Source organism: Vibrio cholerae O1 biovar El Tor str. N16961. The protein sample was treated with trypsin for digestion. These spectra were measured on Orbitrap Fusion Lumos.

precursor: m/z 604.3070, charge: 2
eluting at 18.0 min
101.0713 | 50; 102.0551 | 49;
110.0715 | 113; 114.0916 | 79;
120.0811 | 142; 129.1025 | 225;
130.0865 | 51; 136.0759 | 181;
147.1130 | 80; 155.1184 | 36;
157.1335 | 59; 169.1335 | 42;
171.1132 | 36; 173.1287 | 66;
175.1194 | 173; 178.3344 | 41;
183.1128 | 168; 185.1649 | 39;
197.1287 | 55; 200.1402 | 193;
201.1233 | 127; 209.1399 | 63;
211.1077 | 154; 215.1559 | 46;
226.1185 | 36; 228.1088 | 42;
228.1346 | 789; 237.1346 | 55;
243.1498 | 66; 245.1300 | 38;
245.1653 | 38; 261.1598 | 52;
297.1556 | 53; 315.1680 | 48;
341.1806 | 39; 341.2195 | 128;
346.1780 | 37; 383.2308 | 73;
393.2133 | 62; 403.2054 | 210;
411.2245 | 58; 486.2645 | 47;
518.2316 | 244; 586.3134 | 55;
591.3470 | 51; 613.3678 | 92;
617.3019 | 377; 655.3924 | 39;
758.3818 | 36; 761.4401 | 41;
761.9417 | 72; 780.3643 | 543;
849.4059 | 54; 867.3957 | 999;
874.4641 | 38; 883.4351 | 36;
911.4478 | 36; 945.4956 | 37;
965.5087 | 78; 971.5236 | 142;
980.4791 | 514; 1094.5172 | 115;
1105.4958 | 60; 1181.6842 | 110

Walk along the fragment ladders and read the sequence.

Converting the precursor at m/z 604.3070 (2+) to neutral mass gives 1206.599 Da.

In the y series, reading runs from the C-terminus and begins at water plus a proton (19.018):
y1 175.1194: +156.1016 = R
y3 403.2054: +228.0860 = a gap, perhaps M + P, or N + N
y4 518.2316: +115.0262 = D
y5 617.3019: +99.0703 = V
y6 780.3643: +163.0624 = Y
y7 867.3957: +87.0314 = S
y8 980.4791: +113.0834 = L/I
y9 1094.5172: +114.0381 = N
What is left from the last y ion to MH+: 113.09 = L/I

b series (read from the N-terminus; start 1.007, a proton):
b2 228.1346: +227.1273 = a gap, perhaps A + R, or L/I + N, or Q + V
b3 341.2195: +113.0849 = L/I

Reading, N- to C-terminus: LNLSYVD{228.0860}R (unresolved stretches are given as masses). Mass does not tell L from I, so L stands for either.

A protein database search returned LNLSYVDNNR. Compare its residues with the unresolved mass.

The gap of 228.0860 is NN, calculated 228.086.
The peptide's calculated mass is 1206.599 Da.

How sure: firm
Labelled peaks:
867.3957	y7
228.1346	b2
780.3643	y6
980.4791	y8
617.3019	y5
518.2316	y4
403.2054	y3
200.1402	a2
136.0759	immonium Y
175.1194	y1
183.1128	internal-LS-18
211.1077	b2-17
341.2195	b3
201.1233	internal-LS
1094.5172	y9
173.1287	internal-LS-28
411.2245	b4-17
297.1556	internal-NLS-18
315.1680	internal-NLS